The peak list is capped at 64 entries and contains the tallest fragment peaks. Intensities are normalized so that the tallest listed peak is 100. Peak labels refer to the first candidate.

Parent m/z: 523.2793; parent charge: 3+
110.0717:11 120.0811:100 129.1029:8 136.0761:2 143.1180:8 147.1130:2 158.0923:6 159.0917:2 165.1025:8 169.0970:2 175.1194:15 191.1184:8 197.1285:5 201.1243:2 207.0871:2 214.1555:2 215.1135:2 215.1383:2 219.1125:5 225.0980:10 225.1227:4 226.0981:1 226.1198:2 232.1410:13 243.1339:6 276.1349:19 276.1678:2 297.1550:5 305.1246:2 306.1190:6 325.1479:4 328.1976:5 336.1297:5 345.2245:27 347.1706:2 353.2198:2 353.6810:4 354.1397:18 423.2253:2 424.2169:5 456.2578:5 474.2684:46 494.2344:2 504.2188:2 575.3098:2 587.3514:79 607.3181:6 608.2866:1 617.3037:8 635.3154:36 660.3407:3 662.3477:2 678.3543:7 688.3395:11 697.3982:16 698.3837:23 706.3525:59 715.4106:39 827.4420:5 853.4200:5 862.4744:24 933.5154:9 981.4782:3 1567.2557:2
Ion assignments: 175.1194 [y1 +R]; 232.1410 [y2 +G]; 345.2245 [y3 +L]; 474.2684 [y4 +E]; 587.3514 [y5 +L]; 715.4106 [y6 +Q]; 862.4744 [y7 +F]; 933.5154 [y8 +A]; 225.0980 [b2 +HS]; 354.1397 [b3 +E]; 226.0981 [b4 2+ +P]; 635.3154 [b6 +AL]; 706.3525 [b7 +A]; 353.6810 [b7 2+]; 853.4200 [b8 +F]; 981.4782 [b9 +Q]; 158.0923 [y1-NH3]; 215.1135 [y2-NH3]; 328.1976 [y3-NH3]; 456.2578 [y4-H2O]; 697.3982 [y6-H2O]; 698.3837 [y6-NH3]; 423.2253 [y7-NH3 2+]; 207.0871 [b2-H2O]; 336.1297 [b3-H2O]; 504.2188 [b5-H2O]; 617.3037 [b6-H2O]; 688.3395 [b7-H2O]; 660.3407 [b12-NH3 2+]; 607.3181 [a6]; 678.3543 [a7]; 169.0970 [PA internal]; 191.1184 [AF-CO internal]; 215.1383 [LE-CO internal]; 219.1125 [AF internal]; 225.1227 [LE-H2O internal]; 243.1339 [LE internal]; 276.1349 [FQ internal]; 347.1706 [AFQ internal]; 353.2198 [PALA internal]; 110.0717 [imm(H)]; 120.0811 [imm(F)]
Top hit: HSEPALAFQLELGR
Confidence: confident
Modified residues: none; Calculated mass: 1566.8154 Da; Mass error: +0.4 ppm; Backbone bonds with an ion: 11 of 13; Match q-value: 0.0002; Precursor neutral mass: 1566.816 Da

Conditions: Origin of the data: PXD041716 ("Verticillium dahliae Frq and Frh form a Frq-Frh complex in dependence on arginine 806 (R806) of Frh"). Source organism: Verticillium dahliae JR2. Experimental condition: strain: JR2; material: mycelium; medium: simulated xylem medium; time: 2 days; extract: GFP pull-down eluate. Digestion: trypsin. Which instrument? Q Exactive HF. Fragments with a clear isotope pattern were recalculated as singly charged ions.